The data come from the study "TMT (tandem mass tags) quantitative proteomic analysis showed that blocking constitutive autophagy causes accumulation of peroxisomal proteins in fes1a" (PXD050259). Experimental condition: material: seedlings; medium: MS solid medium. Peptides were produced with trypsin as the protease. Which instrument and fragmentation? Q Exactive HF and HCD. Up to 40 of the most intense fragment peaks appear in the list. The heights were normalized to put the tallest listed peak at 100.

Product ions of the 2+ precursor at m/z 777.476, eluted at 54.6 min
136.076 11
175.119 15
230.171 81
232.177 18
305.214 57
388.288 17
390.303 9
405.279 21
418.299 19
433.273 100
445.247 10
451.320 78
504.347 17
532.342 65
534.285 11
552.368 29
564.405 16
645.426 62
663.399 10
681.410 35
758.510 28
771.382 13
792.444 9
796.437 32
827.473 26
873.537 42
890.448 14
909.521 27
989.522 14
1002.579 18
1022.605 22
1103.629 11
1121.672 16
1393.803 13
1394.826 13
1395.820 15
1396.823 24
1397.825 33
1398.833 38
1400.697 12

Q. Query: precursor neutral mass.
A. The neutral mass is 1552.937 Da, from (m/z − 1.00728) × 2.

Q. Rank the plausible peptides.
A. [TMTpro]-QVLLDETK[TMTpro]
Confidence in the match: 99%

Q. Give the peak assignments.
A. {"y1 +K[TMTpro]": 451.320, "y2 +T": 552.368, "y3 +E": 681.410, "y4 +D": 796.437, "y5 +L": 909.521, "y6 +L": 1022.605, "y7 +V": 1121.672, "b1 +[TMTpro]-Q": 433.273, "b2 +V": 532.342, "b3 +L": 645.426, "b4 +L": 758.510, "b5 +D": 873.537, "b6 +E": 1002.579, "b7 +T": 1103.629, "y3-18": 663.399, "a1": 405.279, "a2": 504.347, "whole tag": 305.214}

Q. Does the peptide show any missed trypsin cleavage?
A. Missed cleavages: none.

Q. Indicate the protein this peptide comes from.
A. Deoxyhypusine hydroxylase (At3g58180, Q94JW0), residues 177 to 184; number of other genes with the same peptide: 2.

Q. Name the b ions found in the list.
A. b1, b2, b3, b4, b5, b6 and b7.

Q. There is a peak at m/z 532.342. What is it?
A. The ion b2 accounts for m/z 532.342: the first 2 residues (QV), charge 1+.